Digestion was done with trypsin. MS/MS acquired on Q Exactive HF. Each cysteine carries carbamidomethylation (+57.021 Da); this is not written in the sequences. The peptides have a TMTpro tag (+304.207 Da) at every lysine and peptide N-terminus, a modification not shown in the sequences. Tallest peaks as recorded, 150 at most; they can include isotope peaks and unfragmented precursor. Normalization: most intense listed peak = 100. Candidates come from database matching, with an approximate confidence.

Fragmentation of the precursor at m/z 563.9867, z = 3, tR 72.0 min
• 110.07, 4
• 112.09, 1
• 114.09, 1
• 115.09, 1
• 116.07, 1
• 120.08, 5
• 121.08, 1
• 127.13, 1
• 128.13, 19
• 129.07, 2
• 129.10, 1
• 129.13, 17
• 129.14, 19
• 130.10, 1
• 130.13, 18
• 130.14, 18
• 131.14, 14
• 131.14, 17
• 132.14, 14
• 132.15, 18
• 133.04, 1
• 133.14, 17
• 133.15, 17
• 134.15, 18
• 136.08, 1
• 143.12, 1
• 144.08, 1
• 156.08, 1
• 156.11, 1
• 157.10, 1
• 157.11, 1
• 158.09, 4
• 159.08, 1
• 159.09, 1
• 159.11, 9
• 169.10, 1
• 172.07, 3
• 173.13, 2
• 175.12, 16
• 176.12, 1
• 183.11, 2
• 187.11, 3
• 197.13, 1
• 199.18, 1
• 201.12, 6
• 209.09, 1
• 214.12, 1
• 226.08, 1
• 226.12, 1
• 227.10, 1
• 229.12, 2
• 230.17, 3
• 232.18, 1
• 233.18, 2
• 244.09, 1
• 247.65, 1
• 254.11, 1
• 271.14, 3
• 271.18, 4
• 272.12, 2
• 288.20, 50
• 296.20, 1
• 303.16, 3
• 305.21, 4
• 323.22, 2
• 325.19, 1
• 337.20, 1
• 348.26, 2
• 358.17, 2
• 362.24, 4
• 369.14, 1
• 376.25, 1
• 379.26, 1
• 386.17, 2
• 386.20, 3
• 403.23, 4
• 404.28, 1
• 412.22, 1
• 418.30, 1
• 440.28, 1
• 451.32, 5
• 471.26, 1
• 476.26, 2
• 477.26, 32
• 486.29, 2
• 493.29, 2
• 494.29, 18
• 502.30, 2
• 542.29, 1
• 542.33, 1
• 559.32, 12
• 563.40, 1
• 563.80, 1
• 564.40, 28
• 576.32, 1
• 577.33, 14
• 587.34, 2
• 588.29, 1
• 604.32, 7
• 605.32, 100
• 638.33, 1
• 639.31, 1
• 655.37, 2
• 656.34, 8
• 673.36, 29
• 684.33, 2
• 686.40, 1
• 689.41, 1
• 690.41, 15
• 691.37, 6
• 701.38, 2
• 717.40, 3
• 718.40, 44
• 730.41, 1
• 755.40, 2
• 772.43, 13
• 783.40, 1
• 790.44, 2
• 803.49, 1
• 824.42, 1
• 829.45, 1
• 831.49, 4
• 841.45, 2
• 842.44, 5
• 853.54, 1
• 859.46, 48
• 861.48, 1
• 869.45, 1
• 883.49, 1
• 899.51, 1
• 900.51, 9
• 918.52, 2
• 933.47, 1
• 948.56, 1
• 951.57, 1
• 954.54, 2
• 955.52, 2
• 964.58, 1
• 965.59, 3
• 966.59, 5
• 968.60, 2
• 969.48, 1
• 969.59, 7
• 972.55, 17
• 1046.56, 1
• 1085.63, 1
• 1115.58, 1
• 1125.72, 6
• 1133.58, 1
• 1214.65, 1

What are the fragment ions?
175.12 = y1, 288.20 = y2, 403.23 = y3, 502.30 = y4, 559.32 = y5, 673.36 = y6, 772.43 = y7, 859.46 = y8, 972.55 = y9, 1085.63 = y10, 362.24 = b1, 477.26 = b2, 605.32 = b3, 718.40 = b4, 831.49 = b5, 918.52 = b6, 157.11 = y1-18, 158.09 = y1-17, 271.18 = y2-17, 386.20 = y3-17, 542.29 = y5-17, 656.34 = y6-17, 755.40 = y7-17, 841.45 = y8-18, 842.44 = y8-17, 954.54 = y9-18, 955.52 = y9-17, 588.29 = b3-17, 701.38 = b4-17, 900.51 = b6-18, 577.33 = a3, 690.41 = a4, 803.49 = a5, 129.10 = int(GV-28), 144.08 = int(NG-28), 157.10 = int(GV), 159.11 = int(SV-28), 169.10 = int(SV-18), 172.07 = int(NG), 173.13 = int(LS-28), 183.11 = int(LS-18), 187.11 = int(SV), 201.12 = int(LS), 214.12 = int(VN), 229.12 = int(DL), 244.09 = int(DQ), 271.14 = int(VNG), 272.12 = int(GVD), 358.17 = int(SVNG), 386.17 = int(NGVD), 112.09 = immonium R-17, 305.21 = tag ion, 127.13 = tag reporter, 128.13 = tag reporter, 129.13 = tag reporter, 129.14 = tag reporter, 130.13 = tag reporter, 130.14 = tag reporter, 131.14 = tag reporter, 131.14 = tag reporter, 132.14 = tag reporter, 132.15 = tag reporter, 133.14 = tag reporter, 133.15 = tag reporter, 134.15 = tag reporter, 176.12 = y1 M+1

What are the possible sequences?
GDQILSVNGVDLR - near certain, 99%

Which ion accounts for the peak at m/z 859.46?
m/z 859.46: y8, the last 8 residues (SVNGVDLR), charge 1+.

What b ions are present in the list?
b1, b2, b3, b4, b5 and b6.